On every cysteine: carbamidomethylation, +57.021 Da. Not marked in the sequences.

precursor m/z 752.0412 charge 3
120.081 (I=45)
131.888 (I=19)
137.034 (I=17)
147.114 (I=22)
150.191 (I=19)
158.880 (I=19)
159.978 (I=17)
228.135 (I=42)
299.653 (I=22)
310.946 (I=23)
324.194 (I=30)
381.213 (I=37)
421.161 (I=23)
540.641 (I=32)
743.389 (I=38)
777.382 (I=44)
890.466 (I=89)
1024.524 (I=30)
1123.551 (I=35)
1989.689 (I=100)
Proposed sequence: KLGEDTVFSNCLIEMGEALK - tentative
Precursor neutral mass: 2253.102 Da
Assignments:
890.47  b8
120.08  immonium F
777.38  y7
743.39  b7
147.11  y1

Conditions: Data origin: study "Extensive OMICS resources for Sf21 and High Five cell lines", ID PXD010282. The study covers Spodoptera frugiperda and Trichoplusia ni. Sample details: strain: High Five; material: cells; extract: tryptic peptides, high pH reversed-phase prefractionated; method: MaxQuant Andromeda peak list, HCD FTMS. Proteins were cut into peptides with trypsin. Processing: isotope clusters collapsed and converted to charge 1; other peaks left as measured.